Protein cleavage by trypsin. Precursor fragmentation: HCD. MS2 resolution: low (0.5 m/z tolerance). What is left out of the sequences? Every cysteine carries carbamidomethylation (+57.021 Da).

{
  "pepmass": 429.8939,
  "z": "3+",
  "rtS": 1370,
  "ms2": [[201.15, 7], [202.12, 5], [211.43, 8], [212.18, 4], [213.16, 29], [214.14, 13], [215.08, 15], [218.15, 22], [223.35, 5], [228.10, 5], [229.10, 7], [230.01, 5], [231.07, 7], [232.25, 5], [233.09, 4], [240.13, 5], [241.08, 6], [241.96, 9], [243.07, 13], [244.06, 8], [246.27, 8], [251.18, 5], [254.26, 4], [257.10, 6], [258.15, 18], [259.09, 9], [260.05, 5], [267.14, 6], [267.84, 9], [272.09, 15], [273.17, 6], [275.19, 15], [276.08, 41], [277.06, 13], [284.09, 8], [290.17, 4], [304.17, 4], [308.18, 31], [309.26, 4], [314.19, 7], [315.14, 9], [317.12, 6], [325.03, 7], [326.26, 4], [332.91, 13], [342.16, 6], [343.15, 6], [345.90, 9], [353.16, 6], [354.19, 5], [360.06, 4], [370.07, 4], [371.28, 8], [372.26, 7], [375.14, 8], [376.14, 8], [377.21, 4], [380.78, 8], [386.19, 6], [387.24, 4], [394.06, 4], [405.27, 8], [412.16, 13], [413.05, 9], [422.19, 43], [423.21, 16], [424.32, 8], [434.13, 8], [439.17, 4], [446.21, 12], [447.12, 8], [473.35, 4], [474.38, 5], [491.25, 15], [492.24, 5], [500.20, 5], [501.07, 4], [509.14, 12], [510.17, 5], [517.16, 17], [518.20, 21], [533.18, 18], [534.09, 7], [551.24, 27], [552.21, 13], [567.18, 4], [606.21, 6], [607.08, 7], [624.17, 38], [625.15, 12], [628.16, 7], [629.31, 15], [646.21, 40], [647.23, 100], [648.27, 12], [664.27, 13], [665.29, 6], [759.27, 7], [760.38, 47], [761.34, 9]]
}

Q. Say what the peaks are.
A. 275.19 y2; 551.24 y4; 276.08 y4(2+); 664.27 y5; 332.91 y5(2+); 308.18 b3; 509.14 b5; 624.17 b6; 258.15 y2-NH3; 422.19 y3 or b4; 434.13 y7(2+) or b8(2+); 510.17 b5+i; 552.21 y4+i; 625.15 b6+i; 665.29 y5+i

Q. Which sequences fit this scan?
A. GHINSDLEFKK - 99%

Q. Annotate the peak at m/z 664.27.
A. The peak at m/z 664.27 is the ion y5, which here means the last 5 residues (LEFKK), charge 1+.

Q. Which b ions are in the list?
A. b3, b5 and b6.

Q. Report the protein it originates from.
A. Cytochrome c oxidase subunit 4B (ctaF, P24013), residues 8 to 18.

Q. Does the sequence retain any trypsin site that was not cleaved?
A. 1 skipped, after K10.